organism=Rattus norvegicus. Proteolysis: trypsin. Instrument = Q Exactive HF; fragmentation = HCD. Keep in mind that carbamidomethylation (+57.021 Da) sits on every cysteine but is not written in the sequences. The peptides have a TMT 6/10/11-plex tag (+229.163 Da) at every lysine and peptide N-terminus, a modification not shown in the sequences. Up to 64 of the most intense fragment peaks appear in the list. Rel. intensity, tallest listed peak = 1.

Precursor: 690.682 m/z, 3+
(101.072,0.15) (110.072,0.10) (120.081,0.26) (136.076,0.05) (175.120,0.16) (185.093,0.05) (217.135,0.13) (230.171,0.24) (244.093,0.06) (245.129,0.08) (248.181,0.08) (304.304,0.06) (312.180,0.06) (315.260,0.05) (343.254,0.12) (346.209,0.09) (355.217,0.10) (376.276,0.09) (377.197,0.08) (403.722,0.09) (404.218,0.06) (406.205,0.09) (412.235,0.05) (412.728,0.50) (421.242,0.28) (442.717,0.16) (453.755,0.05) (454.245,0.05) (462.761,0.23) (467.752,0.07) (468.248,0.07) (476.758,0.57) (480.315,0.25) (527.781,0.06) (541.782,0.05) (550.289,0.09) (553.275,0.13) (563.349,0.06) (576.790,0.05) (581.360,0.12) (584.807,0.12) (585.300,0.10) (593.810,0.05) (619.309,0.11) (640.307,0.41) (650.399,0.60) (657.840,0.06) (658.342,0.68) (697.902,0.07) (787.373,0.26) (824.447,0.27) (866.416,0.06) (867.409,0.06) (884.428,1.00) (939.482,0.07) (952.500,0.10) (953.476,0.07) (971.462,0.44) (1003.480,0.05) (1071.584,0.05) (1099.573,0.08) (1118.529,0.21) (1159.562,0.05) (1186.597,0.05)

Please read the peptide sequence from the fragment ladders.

In neutral form, the 3+ precursor at m/z 690.682 has a mass of 2069.024 Da.

y fragments, read from the C-terminus, starting with one water and one proton (19.018):
y1 175.120: +156.102 = R
y 406.205: +231.085 = a gap that fits A + C(+57.02) (order open)
y 553.275: +147.070 = F
y 640.307: +87.032 = S
y 787.373: +147.066 = F
y 884.428: +97.055 = P
y 971.462: +87.034 = S
y 1118.529: +147.067 = F
Between the last y ion and the whole peptide (MH+): 951.50 = a stretch of undetermined residues

b series, N-terminal end first, starting from the mass of a proton (1.007):
b1 343.254: +342.247 = L/I with the terminal +229.16
b2 480.315: +137.061 = H
b3 581.360: +101.045 = T
b5 824.447: +243.087 = a gap that fits D + Q, or E + N, or G + W (order open)
b6 952.500: +128.053 = Q
b7 1099.573: +147.073 = F
b8 1186.597: +87.024 = S

Sequence with mass gaps: LHT[243.087 Da]QFSPFSF[231.085 Da]R. Leu and Ile weigh the same, so both are written L.

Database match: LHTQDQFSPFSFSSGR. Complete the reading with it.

The gap of 243.087 is QD, calculated 243.086.
The gap of 231.085 is SSG, calculated 231.086.
Its calculated mass is 2069.017 Da, and the precursor gives 2069.024.

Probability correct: 99%
Matched peaks:
mz,ion
175.120,y1 +R
406.205,y4 +SSG
553.275,y5 +F
640.307,y6 +S
787.373,y7 +F
884.428,y8 +P
442.717,y8++
971.462,y9 +S
1118.529,y10 +F
343.254,b1 +L
480.315,b2 +H
581.360,b3 +T
355.217,b4++ +Q
824.447,b5 +D
412.728,b5++
952.500,b6 +Q
476.758,b6++
1099.573,b7 +F
550.289,b7++
1186.597,b8 +S
593.810,b8++
866.416,y8-H2O
867.409,y8-NH3
563.349,b3-H2O
346.209,b4-H2O++
403.722,b5-H2O++
404.218,b5-NH3++
467.752,b6-H2O++
468.248,b6-NH3++
541.782,b7-NH3++
584.807,b8-H2O++
585.300,b8-NH3++
315.260,a1
1071.584,a7
185.093,internal SP
217.135,internal PF-CO
244.093,internal QD
245.129,internal PF
101.072,Q immonium
110.072,H immonium
120.081,F immonium
230.171,whole tag